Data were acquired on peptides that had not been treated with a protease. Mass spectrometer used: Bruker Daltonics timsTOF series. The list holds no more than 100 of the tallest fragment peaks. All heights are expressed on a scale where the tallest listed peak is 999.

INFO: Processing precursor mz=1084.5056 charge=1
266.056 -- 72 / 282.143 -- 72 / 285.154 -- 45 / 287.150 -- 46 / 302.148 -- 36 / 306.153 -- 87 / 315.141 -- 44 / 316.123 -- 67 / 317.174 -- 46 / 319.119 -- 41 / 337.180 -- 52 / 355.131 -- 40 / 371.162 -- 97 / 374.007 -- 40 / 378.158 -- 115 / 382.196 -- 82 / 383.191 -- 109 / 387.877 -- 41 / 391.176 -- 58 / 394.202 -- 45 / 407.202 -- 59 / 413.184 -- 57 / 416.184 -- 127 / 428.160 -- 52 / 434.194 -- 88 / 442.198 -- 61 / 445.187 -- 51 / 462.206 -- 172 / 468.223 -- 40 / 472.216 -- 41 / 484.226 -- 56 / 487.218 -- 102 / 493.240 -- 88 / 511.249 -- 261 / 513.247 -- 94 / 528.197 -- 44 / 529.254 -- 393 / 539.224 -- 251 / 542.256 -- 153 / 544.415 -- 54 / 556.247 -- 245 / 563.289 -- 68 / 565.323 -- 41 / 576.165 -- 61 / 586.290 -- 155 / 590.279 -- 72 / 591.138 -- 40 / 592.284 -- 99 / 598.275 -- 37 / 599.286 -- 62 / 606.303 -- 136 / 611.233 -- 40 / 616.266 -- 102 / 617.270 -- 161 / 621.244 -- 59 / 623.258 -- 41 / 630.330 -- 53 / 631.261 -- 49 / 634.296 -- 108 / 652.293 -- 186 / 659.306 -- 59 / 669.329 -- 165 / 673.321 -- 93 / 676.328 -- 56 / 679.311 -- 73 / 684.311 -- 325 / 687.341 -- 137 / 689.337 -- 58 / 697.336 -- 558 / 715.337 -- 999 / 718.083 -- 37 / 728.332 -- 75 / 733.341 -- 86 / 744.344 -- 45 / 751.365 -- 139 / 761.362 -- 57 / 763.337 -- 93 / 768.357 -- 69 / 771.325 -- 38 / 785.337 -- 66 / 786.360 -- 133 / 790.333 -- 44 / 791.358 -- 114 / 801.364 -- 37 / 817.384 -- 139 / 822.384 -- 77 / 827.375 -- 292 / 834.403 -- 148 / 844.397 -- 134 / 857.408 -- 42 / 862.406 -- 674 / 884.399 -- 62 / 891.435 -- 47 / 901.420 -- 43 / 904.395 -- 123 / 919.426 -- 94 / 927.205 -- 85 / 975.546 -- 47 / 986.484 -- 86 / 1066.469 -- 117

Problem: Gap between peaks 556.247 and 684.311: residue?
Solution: They sit 128.064 apart, and that matches glutamine (Q) (residue mass 128.059).

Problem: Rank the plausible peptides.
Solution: EVATQWFGF
Confidence in the match: 99%
Close rivals: -

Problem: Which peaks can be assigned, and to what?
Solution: 556.247 y4 | 684.311 y5 | 529.254 b5 | 715.337 b6 | 862.406 b7 | 919.426 b8 | 383.191 b4-H2O | 511.249 b5-H2O | 844.397 b7-H2O | 901.420 b8-H2O | 687.341 a6 | 834.403 a7 | 891.435 a8 | 391.176 int(WFG) | 416.184 int(TQW) | 462.206 int(QWF)

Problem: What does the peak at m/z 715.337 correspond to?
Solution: The ion at m/z 715.337 is b6, corresponding to the first 6 residues (EVATQW), charge 1+.